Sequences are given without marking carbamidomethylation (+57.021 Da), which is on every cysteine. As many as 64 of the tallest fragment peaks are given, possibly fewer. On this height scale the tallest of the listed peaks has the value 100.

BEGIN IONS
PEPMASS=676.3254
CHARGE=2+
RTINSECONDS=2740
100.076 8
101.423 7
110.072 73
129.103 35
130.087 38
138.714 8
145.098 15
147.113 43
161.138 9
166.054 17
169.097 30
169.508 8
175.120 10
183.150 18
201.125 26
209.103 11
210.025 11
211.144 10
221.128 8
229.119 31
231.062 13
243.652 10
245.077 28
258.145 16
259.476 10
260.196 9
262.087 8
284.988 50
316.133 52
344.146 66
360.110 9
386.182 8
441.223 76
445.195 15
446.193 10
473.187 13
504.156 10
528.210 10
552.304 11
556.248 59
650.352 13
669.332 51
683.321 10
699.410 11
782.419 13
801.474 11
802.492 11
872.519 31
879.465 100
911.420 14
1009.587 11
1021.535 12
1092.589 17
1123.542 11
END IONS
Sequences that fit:
1. IDDEPILN[+0.9840]HER (prob. 99%)
Chemical formula: C57H90N16O22
Calculated monoisotopic mass: 1350.6416 Da
Mass error: -3.9 ppm
Bonds covered: 8 of 10
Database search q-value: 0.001
Measured neutral mass: 1350.636 Da
Fragment matches: 879.47: y7, 441.22: y3, 110.07: immonium H, 344.15: b3, 556.25: y4, 669.33: y5, 229.12: b2, 245.08: int DE, 201.13: a2, 183.15: int PI-CO, 445.20: a4, 231.06: int DD, 473.19: b4, 782.42: y6, 1123.54: y9, 683.32: b6, 211.14: int PI, 175.12: y1

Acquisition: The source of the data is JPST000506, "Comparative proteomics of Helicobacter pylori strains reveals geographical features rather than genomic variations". The sample: organism: Helicobacter pylori. The sample was digested using trypsin.